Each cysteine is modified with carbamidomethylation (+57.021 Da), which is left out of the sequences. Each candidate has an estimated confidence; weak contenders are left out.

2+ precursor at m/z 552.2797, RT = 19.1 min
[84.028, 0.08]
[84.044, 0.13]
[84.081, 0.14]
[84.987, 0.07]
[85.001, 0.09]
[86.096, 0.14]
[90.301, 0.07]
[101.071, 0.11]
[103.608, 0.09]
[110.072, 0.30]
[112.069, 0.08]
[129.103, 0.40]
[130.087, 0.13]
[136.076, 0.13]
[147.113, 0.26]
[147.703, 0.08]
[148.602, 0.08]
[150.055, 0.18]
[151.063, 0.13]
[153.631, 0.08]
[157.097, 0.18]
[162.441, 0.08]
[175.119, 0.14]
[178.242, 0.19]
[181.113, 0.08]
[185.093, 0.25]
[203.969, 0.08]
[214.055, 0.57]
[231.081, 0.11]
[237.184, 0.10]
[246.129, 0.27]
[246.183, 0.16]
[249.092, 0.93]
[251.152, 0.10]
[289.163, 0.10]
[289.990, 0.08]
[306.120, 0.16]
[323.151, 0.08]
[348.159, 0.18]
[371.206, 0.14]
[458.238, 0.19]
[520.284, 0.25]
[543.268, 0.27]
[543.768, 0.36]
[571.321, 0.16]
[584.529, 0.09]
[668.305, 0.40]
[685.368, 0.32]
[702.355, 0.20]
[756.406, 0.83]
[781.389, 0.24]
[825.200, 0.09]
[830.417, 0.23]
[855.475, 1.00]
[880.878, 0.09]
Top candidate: TM(+15.99)VANLSSHK, high
Precursor error: +0.7 ppm
Matched intensity: 53%
Backbone bonds with an ion: 7 of 9
Observed mass: 1102.545 Da
Labelled peaks: 855.475 -> y8, 249.092 -> b2, 756.406 -> y7, 129.103 -> y1-H2O, 543.768 -> parent-NH3²⁺, 685.368 -> y6, 110.072 -> immonium H, 147.113 -> y1, 520.284 -> parent-CH4SO²⁺, 185.093 -> b2-CH4SO, 458.238 -> y4, 348.159 -> b3, 571.321 -> y5, 371.206 -> y3, 86.096 -> immonium L/I, 84.081 -> immonium K-NH3, 130.087 -> y1-NH3, 231.081 -> b2-H2O

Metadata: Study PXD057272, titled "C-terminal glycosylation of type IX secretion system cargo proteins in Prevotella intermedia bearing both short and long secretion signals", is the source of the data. Organism of origin: Prevotella intermedia ATCC 25611 = DSM 20706. Sample conditions: strain: ATCC 25611; medium: brain-heart infusion and tryptic soy broth with hemin, vitamin K and cysteine; time: 24 h growth. Proteins were subjected to digestion with trypsin. Spectrometer: Orbitrap Fusion Lumos.